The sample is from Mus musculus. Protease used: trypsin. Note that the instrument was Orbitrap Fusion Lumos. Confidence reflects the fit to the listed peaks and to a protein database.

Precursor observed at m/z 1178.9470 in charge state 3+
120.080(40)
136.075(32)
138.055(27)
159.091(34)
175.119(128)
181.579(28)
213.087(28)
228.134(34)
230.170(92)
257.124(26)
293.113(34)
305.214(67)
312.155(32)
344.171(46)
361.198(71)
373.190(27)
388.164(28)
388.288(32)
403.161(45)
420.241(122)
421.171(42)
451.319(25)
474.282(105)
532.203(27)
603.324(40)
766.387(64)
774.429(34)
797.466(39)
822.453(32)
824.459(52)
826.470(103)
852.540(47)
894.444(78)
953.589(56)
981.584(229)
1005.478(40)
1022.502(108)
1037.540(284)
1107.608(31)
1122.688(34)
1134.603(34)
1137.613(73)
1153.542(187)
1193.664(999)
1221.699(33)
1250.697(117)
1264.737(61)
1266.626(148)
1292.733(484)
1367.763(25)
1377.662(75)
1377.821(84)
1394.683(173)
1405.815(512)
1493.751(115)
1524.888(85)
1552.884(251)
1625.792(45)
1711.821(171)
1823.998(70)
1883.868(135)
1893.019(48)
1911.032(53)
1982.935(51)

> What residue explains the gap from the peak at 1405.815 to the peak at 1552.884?
That is a gap of 147.069, so it matches phenylalanine (F) (residue mass 147.068).

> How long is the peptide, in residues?
The peptide has 24 residues.

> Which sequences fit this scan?
[TMTpro]-DK[TMTpro]EPDVLFVGDSMVQLMQQYEIWR (0.99)

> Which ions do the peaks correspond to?
120.080  imm. F
136.075  imm. Y
159.091  imm. W
175.119  y1
213.087  internal PD
228.134  internal VQ
257.124  internal QQ
293.113  internal YE
305.214  intact tag
312.155  internal PDV
344.171  y2-17
361.198  y2
373.190  internal QLM
388.164  internal MQQ
403.161  internal QYE-18
420.241  b1
421.171  internal QYE
474.282  y3
603.324  y4
766.387  y5
774.429  internal K[TMTpro]EPD
852.540  b2
894.444  y6
953.589  a3
981.584  b3
1005.478  y7-17
1022.502  y7
1153.542  y8
1193.664  b5
1264.737  a6
1266.626  y9
1292.733  b6
1377.662  y10-17
1377.821  a7
1394.683  y10
1405.815  b7
1493.751  y11
1524.888  a8
1552.884  b8
1711.821  y13
1823.998  b11
1883.868  y15
1893.019  b12-18
1911.032  b12
1982.935  y16